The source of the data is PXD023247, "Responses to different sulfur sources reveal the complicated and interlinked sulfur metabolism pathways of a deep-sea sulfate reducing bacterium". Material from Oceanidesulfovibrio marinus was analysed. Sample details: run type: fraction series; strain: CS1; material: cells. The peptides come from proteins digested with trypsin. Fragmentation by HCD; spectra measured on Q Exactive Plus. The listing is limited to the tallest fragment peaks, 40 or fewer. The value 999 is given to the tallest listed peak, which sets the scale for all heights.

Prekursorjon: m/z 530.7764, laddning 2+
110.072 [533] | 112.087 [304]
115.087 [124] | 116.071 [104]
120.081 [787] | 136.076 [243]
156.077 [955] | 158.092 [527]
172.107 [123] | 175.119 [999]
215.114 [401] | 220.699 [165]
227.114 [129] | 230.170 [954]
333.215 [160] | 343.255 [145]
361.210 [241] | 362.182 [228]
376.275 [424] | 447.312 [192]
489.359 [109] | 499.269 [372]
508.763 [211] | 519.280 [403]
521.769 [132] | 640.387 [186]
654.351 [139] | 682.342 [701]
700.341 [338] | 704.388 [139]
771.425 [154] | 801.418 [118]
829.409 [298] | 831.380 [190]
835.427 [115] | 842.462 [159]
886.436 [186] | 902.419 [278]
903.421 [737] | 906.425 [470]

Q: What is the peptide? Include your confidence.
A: (+229.16)-MGTYFGR
P(correct): 95%
Also possible: none

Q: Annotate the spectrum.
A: 175.119 y1 | 700.341 y6 | 361.210 b1 | 519.280 b3 | 682.342 b4 | 829.409 b5 | 886.436 b6 | 158.092 y1-NH3 | 215.114 y2-NH3 | 362.182 y3-NH3 | 333.215 a1 | 654.351 a4 | 801.418 a5 | 521.769 p-H2O^2+ | 112.087 immonium R-NH3 | 120.081 immonium F | 136.076 immonium Y | 230.170 intact tag